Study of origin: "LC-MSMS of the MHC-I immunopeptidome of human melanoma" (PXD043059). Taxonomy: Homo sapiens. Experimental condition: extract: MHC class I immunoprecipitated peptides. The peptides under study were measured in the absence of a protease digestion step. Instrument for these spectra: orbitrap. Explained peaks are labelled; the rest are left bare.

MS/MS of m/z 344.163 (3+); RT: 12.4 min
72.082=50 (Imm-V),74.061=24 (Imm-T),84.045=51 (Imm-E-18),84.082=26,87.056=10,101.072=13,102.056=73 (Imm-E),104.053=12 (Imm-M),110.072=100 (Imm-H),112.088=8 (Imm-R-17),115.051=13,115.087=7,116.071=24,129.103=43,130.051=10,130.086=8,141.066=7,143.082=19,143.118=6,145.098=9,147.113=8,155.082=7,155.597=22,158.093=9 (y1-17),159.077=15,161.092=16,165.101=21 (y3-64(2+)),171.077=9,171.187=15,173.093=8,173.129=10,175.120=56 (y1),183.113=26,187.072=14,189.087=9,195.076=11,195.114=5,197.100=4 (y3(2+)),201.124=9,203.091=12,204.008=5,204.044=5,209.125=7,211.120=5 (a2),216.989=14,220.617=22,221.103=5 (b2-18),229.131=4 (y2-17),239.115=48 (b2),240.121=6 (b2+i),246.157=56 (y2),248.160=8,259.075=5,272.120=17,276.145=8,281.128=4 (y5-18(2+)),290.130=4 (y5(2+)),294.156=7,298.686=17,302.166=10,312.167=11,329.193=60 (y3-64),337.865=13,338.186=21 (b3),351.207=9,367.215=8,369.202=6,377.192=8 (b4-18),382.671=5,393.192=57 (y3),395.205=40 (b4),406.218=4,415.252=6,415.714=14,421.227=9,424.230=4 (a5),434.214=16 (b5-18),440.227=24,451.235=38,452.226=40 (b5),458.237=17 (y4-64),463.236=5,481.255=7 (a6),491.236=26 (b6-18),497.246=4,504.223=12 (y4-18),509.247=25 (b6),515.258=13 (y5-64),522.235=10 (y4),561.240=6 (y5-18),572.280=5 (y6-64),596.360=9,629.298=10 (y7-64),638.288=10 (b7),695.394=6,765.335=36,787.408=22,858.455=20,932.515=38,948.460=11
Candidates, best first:
- HTVGGGEM[Oxidation]AR [99%]
Formula: C40H67N15O15S
Calculated mass: 1029.4662 Da
Explained intensity: 53%
Bonds covered: 8 of 9
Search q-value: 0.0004
Organism: Homo sapiens
Order not fixed by the main ion series: H1-T2